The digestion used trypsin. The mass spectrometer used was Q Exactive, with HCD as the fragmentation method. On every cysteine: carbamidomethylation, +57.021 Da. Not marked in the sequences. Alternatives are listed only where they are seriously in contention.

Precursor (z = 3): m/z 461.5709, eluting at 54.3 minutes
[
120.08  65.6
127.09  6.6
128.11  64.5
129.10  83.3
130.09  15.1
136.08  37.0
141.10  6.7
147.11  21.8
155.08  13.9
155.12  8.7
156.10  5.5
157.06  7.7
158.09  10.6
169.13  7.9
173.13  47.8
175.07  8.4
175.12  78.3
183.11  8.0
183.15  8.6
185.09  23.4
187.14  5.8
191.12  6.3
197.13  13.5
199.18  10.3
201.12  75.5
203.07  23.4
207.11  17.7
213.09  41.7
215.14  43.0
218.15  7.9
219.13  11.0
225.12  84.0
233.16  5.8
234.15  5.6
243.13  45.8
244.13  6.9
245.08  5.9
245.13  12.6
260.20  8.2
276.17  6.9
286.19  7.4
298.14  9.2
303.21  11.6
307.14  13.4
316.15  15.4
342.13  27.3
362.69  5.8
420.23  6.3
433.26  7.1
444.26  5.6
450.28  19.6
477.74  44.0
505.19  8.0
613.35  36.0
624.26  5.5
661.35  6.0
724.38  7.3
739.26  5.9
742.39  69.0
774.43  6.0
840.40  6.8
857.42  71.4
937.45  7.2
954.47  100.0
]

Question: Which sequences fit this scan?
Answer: {"ISDIPDEYFKR": "99%"}

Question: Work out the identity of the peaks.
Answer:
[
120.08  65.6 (immonium F)
127.09  6.6 (unknown)
128.11  64.5 (unknown)
129.10  83.3 (unknown)
130.09  15.1 (unknown)
136.08  37.0 (immonium Y)
141.10  6.7 (unknown)
147.11  21.8 (unknown)
155.08  13.9 (unknown)
155.12  8.7 (unknown)
156.10  5.5 (unknown)
157.06  7.7 (unknown)
158.09  10.6 (y1-NH3)
169.13  7.9 (unknown)
173.13  47.8 (a2)
175.07  8.4 (int(SD-CO))
175.12  78.3 (y1)
183.11  8.0 (b2-H2O)
183.15  8.6 (unknown)
185.09  23.4 (int(PD-CO))
187.14  5.8 (unknown)
191.12  6.3 (unknown)
197.13  13.5 (unknown)
199.18  10.3 (unknown)
201.12  75.5 (b2)
203.07  23.4 (int(SD))
207.11  17.7 (unknown)
213.09  41.7 (int(PD))
215.14  43.0 (unknown)
218.15  7.9 (unknown)
219.13  11.0 (unknown)
225.12  84.0 (unknown)
233.16  5.8 (unknown)
234.15  5.6 (unknown)
243.13  45.8 (unknown)
244.13  6.9 (unknown)
245.08  5.9 (int(DE))
245.13  12.6 (unknown)
260.20  8.2 (unknown)
276.17  6.9 (int(FK))
286.19  7.4 (y2-NH3)
298.14  9.2 (b3-H2O)
303.21  11.6 (y2)
307.14  13.4 (unknown)
316.15  15.4 (b3)
342.13  27.3 (int(PDE))
362.69  5.8 (y5-H2O^2)
420.23  6.3 (unknown)
433.26  7.1 (y3-NH3)
444.26  5.6 (unknown)
450.28  19.6 (y3)
477.74  44.0 (y7^2)
505.19  8.0 (int(PDEY))
613.35  36.0 (y4)
624.26  5.5 (unknown)
661.35  6.0 (unknown)
724.38  7.3 (y5-H2O)
739.26  5.9 (unknown)
742.39  69.0 (y5)
774.43  6.0 (unknown)
840.40  6.8 (unknown)
857.42  71.4 (y6)
937.45  7.2 (y7-NH3)
954.47  100.0 (y7)
]

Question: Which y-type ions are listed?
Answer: y1, y2, y3, y4, y5, y6 and y7.

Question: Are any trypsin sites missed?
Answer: 1 in total, after K10.

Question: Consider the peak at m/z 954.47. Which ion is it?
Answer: The identity of the m/z 954.47 peak is y7: the last 7 residues (PDEYFKR), charge 1+.